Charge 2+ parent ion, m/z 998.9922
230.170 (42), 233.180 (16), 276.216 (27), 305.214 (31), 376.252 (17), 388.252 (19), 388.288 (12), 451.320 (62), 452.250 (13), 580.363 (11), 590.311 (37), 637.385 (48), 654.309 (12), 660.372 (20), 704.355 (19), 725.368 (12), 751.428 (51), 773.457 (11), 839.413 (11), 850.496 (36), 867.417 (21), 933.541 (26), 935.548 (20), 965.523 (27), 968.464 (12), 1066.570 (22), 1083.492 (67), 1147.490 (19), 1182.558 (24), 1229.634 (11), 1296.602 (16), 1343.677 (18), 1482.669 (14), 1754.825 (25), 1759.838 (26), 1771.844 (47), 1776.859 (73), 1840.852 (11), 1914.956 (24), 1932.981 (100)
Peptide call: (+304.21)-M(+15.99)SDNYTDVNGEK(+304.21)
How sure: 0.99
Close rivals: n/a
Mods: a TMTpro tag on the N-terminus, oxidation on M1 and a TMTpro tag on K12
Calculated mass: 1995.9705 Da
Protein's organism: Homo sapiens
Precursor neutral mass: 1995.970 Da
Peptide ends: one end was not made by the enzyme
Order not shown by the fragments: S2-D3
Marked peaks:
305.214 → tag ion
451.320 → y1
452.250 → b1
580.363 → y2
590.311 → b3-CH4SO
637.385 → y3
654.309 → b3
704.355 → b4-CH4SO
751.428 → y4
850.496 → y5
867.417 → b5-CH4SO
965.523 → y6
968.464 → b6-CH4SO
1066.570 → y7
1083.492 → b7-CH4SO
1147.490 → b7
1182.558 → b8-CH4SO
1229.634 → y8
1296.602 → b9-CH4SO
1343.677 → y9
1482.669 → b11-CH4SO

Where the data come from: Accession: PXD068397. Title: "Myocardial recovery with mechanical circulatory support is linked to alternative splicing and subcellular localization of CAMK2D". Species: Homo sapiens. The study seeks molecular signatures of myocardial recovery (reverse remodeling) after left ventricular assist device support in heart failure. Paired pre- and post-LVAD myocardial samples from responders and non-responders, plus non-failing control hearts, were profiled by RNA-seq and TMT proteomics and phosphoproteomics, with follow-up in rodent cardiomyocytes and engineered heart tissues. The protein sample was treated with trypsin for digestion. Recorded on Q Exactive HF-X. Fragment peaks have been charge-reduced to 1+ wherever their charge could be determined.